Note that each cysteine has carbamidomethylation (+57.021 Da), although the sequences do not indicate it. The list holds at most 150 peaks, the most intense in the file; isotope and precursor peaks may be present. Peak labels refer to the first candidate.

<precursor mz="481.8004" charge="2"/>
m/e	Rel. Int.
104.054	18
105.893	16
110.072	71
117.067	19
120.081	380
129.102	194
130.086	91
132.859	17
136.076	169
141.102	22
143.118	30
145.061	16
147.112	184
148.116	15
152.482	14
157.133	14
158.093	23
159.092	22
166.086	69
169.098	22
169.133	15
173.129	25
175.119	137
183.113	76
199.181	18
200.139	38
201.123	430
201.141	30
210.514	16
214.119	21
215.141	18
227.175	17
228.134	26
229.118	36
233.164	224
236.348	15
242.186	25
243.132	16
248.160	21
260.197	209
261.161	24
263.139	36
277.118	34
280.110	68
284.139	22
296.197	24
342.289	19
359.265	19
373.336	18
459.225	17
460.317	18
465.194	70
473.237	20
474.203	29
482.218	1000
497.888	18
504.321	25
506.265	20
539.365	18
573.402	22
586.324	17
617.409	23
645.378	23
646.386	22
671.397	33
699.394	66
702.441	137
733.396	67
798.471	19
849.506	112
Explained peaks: y1 +K 147.112; y2 +I 260.197; y3 +V 359.265; y4 +T 460.317; y5 +L 573.402; y6 +E 702.441; y7 +F 849.506; b2 +IF 261.161; y1-H2O 129.102; y1-NH3 130.086; y2-H2O 242.186; b5-H2O 586.324; b7-H2O 798.471; a2 233.164; immonium F 120.081; y1 isotope 148.116
Top candidate: IFELTVIK
Reliability: very strong
Modified residues: none
Precursor error: +1.5 ppm
Intensity explained: 35%
Bond coverage: 7 of 7
Organism: Homo sapiens
Neutral mass: 961.586 Da
Order not shown by the fragments: none

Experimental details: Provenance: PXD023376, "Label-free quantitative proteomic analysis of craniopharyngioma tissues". The sample was obtained from Homo sapiens. The sample: material: tumor tissue; clinical group: adamantinomatous craniopharyngioma. Protease: trypsin. Acquisition details: instrument Q Exactive Plus, fragmentation HCD.